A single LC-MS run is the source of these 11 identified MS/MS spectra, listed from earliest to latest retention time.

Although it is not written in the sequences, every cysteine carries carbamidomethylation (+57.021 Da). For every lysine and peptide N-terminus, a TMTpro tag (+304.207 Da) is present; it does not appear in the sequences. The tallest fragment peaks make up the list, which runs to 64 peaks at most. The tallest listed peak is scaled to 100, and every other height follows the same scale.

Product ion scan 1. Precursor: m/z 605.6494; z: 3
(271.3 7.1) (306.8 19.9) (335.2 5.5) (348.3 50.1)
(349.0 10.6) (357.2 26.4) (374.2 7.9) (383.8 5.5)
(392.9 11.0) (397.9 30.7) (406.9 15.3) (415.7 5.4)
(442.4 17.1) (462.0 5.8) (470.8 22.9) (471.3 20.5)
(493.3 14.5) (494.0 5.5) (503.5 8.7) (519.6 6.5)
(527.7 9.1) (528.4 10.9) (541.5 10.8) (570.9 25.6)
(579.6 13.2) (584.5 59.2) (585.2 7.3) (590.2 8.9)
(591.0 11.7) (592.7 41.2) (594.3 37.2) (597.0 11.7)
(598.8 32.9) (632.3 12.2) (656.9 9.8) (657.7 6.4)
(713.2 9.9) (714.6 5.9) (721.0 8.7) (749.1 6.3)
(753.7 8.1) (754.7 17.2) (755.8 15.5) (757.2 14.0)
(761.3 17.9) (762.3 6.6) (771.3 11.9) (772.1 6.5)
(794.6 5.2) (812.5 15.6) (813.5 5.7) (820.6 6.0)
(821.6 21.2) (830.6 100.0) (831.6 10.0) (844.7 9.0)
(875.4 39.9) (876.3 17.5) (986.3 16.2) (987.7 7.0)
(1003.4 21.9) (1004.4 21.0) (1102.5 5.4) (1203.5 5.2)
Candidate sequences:
1) HVATVQNEEEAQR - 0.99
Annotation:
mz,ion
374.2,y3+
632.3,y5+
761.3,y6+
875.4,y7+
1003.4,y8+
1102.5,y9+
1203.5,y10+
271.3,b2++
306.8,b3++
812.5,b5+
406.9,b5++
470.8,b6++
527.7,b7++
592.7,b8++
656.9,b9++
757.2,b11++
493.3,y8-H2O++
794.6,b5-H2O+
462.0,b6-H2O++
584.5,a3+
357.2,y3-NH3+ or b4++
762.3,y6+ isotope
813.5,b5+ isotope
876.3,y7+ isotope

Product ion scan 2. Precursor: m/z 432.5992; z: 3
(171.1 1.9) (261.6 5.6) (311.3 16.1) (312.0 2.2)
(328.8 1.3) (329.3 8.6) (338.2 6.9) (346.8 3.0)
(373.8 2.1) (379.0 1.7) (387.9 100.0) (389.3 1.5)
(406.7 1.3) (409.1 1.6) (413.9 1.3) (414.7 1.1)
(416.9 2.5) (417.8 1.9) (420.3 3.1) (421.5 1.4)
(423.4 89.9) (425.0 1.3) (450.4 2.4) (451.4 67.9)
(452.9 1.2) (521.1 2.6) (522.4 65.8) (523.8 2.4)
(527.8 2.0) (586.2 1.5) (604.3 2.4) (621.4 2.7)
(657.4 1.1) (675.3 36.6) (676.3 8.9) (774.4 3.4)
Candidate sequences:
1) DPSAVAK - 0.99
Annotation:
mz,ion
451.4,y1+
522.4,y2+
261.6,y2++
621.4,y3+
311.3,y3++
346.8,y4++
420.3,b1+
604.3,b3+
675.3,b4+
774.4,b5+
387.9,b5++
423.4,b6++
329.3,b4-H2O++
676.3,b4+ isotope

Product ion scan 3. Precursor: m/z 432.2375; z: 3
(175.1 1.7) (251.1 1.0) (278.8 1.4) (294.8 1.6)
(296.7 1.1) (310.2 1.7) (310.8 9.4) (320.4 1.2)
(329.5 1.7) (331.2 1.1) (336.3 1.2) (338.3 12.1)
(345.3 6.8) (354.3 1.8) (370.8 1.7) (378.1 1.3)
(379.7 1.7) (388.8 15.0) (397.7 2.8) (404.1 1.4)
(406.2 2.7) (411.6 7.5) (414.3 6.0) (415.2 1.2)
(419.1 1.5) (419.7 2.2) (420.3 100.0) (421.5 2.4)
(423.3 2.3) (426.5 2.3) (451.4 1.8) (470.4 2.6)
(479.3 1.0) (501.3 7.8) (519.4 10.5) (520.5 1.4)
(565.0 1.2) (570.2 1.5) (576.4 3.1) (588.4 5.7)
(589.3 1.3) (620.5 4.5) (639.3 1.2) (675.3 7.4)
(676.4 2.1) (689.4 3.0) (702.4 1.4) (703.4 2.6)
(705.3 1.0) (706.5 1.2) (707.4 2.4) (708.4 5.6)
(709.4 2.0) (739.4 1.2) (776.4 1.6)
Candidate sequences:
1) TITSSYYR - 0.99
Annotation:
mz,ion
338.3,y2+
501.3,y3+
588.4,y4+
675.3,y5+
406.2,b1+
519.4,b2+
620.5,b3+
310.8,b3++
707.4,b4+
689.4,b4-H2O+
345.3,b4-H2O++
470.4,b6-H2O++
388.8,y6++ or b5-H2O++
520.5,b2+ isotope
589.3,y4+ isotope
676.4,y5+ isotope

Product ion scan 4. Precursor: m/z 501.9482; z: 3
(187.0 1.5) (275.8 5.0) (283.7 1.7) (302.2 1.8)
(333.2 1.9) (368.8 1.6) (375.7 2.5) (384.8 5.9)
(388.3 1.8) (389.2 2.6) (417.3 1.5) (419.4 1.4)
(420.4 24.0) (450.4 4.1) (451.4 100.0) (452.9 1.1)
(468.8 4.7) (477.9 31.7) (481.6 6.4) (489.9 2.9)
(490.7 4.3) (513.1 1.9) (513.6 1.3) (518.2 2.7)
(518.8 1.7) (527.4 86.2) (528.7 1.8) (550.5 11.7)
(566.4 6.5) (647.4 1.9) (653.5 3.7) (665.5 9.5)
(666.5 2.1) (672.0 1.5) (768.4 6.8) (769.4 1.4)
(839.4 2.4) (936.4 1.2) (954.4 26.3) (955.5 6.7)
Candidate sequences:
1) GGFSDADVK - 0.99
Annotation:
mz,ion
451.4,y1+
550.5,y2+
275.8,y2++
665.5,y3+
566.4,b3+
653.5,b4+
768.4,b5+
384.8,b5++
839.4,b6+
420.4,b6++
954.4,b7+
477.9,b7++
527.4,b8++
375.7,b5-H2O++
468.8,b7-H2O++
666.5,y3+ isotope
769.4,b5+ isotope
955.5,b7+ isotope

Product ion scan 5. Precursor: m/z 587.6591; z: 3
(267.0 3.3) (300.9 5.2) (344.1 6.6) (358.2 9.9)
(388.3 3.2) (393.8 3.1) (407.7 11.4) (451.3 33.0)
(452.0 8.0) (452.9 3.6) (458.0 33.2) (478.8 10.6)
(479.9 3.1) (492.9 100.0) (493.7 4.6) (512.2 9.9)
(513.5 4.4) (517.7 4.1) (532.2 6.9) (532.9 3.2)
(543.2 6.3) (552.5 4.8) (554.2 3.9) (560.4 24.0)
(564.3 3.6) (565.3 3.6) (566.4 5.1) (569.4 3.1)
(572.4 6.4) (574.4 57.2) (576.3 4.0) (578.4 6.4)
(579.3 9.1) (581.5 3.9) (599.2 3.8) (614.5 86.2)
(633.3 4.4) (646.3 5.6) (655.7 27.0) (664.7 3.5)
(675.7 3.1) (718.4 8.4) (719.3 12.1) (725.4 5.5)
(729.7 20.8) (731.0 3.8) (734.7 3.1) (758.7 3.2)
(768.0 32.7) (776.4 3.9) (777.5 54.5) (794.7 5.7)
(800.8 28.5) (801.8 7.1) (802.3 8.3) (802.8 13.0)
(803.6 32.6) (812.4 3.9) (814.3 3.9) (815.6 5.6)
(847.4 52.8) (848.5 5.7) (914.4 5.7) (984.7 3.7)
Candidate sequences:
1) NLWEHYYK - 0.99
Annotation:
mz,ion
451.3,y1+
614.5,y2+
777.5,y3+
914.4,y4+
458.0,y4++
532.2,b2+
718.4,b3+
847.4,b4+
492.9,b5++
574.4,b6++
655.7,b7++
848.5,b4+ isotope

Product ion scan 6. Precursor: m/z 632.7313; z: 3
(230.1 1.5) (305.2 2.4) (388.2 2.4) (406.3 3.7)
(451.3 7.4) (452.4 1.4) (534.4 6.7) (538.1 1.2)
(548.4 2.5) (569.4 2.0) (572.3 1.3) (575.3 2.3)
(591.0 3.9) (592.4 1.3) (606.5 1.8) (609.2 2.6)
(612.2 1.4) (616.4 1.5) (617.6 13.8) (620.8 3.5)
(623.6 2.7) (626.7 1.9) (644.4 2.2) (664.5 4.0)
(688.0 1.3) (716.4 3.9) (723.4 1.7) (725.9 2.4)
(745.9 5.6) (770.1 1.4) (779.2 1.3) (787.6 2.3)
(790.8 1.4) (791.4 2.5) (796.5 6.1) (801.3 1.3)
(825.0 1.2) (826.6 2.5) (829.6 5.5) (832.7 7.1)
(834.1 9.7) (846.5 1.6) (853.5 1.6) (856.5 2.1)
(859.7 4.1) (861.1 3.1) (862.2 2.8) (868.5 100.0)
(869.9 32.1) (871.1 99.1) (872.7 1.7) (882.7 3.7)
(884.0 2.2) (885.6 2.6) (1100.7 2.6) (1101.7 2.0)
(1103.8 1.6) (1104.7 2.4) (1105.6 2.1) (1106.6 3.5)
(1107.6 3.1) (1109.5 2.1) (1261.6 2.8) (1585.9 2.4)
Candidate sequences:
1) TYFLKPSK - 0.90
Annotation:
mz,ion
451.3,y1+
534.4,y4++
591.0,y5++
664.5,y6++
745.9,y7++
406.3,b1+
569.4,b2+
716.4,b3+
829.6,b4+
617.6,y3-H2O+
452.4,y1+ isotope

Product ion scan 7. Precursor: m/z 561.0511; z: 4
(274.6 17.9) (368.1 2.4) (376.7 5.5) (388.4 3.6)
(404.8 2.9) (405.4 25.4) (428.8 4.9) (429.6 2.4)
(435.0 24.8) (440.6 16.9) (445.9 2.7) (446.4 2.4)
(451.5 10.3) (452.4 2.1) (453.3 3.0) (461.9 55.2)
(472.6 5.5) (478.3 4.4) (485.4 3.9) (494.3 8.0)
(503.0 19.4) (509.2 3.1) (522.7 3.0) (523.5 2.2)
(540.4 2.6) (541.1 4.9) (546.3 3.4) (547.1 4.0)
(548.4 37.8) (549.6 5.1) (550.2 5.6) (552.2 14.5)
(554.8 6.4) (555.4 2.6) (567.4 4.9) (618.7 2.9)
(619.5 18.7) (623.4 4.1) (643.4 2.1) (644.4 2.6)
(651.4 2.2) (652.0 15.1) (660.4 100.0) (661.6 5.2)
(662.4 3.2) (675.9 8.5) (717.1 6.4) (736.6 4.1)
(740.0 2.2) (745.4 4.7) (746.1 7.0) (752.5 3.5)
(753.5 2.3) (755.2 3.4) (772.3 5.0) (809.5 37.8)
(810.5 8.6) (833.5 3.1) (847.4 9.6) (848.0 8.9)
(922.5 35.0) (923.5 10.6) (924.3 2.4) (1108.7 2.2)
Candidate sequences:
1) GFNEGLWEIDNNPK - 0.99
Annotation:
mz,ion
451.5,y1+
548.4,y2+
274.6,y2++
662.4,y3+
503.0,y6++
567.4,y7++
660.4,y8++
717.1,y9++
509.2,b2+
623.4,b3+
752.5,b4+
809.5,b5+
405.4,b5++
922.5,b6+
461.9,b6++
1108.7,b7+
619.5,b8++
675.9,b9++
847.4,b12++
644.4,y3-H2O+
452.4,y1+ isotope
549.6,y2+ isotope
810.5,b5+ isotope
923.5,b6+ isotope

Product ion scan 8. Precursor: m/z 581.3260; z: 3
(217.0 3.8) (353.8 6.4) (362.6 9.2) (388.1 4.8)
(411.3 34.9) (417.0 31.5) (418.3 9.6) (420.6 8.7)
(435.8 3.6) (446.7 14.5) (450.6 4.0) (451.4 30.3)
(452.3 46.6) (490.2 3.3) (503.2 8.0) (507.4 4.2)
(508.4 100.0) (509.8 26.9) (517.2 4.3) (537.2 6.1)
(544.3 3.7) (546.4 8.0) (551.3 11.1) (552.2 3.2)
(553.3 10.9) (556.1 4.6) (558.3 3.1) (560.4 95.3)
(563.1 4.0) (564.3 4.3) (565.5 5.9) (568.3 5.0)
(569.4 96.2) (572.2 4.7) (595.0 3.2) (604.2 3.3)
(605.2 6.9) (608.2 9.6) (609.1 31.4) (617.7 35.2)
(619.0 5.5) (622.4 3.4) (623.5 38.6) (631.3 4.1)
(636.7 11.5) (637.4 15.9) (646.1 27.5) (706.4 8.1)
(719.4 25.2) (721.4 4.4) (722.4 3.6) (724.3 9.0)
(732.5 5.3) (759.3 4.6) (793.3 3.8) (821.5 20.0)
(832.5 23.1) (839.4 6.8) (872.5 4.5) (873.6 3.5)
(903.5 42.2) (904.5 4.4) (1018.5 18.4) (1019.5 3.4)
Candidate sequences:
1) IWDLADTDGK - 0.99
Annotation:
mz,ion
451.4,y1+
508.4,y2+
623.5,y3+
724.3,y4+
839.4,y5+
420.6,y5++
418.3,b1+
719.4,b3+
832.5,b4+
417.0,b4++
903.5,b5+
452.3,b5++
1018.5,b6+
509.8,b6++
560.4,b7++
617.7,b8++
706.4,y4-H2O+
411.3,y5-H2O++
446.7,y6-H2O++
551.3,b7-H2O++
609.1,b8-H2O++
637.4,b9-H2O++
904.5,b5+ isotope
1019.5,b6+ isotope

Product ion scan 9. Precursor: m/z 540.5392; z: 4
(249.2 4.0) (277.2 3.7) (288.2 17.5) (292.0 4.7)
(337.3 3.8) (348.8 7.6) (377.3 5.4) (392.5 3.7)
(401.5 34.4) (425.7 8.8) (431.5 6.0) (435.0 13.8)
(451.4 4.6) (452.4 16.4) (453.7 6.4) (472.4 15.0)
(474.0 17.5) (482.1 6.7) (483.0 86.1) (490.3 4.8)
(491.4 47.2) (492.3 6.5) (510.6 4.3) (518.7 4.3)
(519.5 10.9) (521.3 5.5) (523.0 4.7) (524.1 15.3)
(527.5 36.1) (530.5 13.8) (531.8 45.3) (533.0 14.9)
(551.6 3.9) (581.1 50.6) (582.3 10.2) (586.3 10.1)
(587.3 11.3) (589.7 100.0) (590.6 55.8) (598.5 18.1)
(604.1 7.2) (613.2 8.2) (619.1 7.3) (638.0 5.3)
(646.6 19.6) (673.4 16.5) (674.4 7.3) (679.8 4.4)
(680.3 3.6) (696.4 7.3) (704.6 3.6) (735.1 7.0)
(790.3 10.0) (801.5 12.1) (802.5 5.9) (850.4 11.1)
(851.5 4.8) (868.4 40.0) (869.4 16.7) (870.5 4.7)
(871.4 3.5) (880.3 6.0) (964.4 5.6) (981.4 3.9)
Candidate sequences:
1) FEDGDLTLYQSNAILR - 0.99
Annotation:
mz,ion
288.2,y2+
472.4,y4+
586.3,y5+
673.4,y6+
801.5,y7+
964.4,y8+
483.0,y8++
589.7,y10++
646.6,y11++
790.3,y14++
452.4,b1+
696.4,b3+
868.4,b5+
981.4,b6+
491.4,b6++
598.5,b8++
530.5,y9-H2O++
850.4,b5-H2O+
401.5,y3+ or y7++
581.1,y10-H2O++ or b2+
674.4,y6+ isotope
802.5,y7+ isotope
851.5,b5-H2O+ isotope
869.4,b5+ isotope

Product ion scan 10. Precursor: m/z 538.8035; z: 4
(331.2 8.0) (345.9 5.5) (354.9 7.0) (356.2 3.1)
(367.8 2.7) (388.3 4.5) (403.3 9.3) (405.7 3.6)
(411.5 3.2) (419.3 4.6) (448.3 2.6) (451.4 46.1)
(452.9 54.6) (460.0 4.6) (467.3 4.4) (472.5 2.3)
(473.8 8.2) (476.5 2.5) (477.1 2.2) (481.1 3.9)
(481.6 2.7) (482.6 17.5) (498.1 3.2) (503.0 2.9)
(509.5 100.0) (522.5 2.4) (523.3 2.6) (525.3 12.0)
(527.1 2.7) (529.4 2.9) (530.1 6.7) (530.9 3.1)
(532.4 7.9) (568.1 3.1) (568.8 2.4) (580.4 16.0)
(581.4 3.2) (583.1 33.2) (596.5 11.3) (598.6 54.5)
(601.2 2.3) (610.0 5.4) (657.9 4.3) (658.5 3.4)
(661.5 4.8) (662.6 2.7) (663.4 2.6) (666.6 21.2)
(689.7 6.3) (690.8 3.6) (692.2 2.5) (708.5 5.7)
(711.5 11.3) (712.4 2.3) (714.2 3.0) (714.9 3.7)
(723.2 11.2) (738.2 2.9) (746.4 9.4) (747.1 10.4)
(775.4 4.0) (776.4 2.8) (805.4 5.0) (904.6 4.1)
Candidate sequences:
1) NLENWEQILQEK - 0.99
Annotation:
mz,ion
451.4,y1+
580.4,y2+
708.5,y3+
596.5,y7++
746.4,y9++
419.3,b1+
532.4,b2+
661.5,b3+
775.4,b4+
666.6,b8++
723.2,b9++
581.4,y2+ isotope
662.6,b3+ isotope

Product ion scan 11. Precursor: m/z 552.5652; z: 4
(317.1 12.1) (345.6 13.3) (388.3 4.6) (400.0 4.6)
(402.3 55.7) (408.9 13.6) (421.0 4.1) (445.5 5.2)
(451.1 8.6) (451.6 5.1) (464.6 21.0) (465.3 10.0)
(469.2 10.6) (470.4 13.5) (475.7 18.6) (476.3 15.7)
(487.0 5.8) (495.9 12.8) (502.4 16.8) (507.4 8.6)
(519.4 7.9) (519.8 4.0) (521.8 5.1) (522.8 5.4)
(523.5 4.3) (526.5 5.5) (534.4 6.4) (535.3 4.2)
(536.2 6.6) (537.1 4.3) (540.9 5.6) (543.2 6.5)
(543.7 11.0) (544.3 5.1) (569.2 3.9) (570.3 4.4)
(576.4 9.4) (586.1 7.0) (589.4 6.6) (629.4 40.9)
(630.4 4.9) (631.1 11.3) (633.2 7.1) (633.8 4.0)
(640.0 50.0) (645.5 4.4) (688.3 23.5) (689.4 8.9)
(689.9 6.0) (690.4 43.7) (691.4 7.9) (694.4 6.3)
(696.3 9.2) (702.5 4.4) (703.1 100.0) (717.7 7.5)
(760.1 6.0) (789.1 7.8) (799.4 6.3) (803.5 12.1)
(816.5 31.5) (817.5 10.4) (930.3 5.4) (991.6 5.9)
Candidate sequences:
1) GTLGGLFSQILQGEDIVR - 0.99
Annotation:
mz,ion
502.4,y4+
688.3,y6+
816.5,y7+
408.9,y7++
521.8,y9++
629.4,y11++
703.1,y12++
576.4,b3+
690.4,b5+
803.5,b6+
402.3,b6++
640.0,b10++
696.3,b11++
689.4,y6+ isotope
691.4,b5+ isotope
817.5,y7+ isotope

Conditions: Biological source: Mus musculus. Sample conditions: material: retina; mixed conditions: nine mouse strains at 4, 12 and 18 months, both sexes, plus pooled carrier channel. Digestion protease: trypsin. The measurements used Orbitrap Eclipse as the mass spectrometer and CID for fragmentation. Fragments were measured at unit resolution, so match them within 0.5 m/z.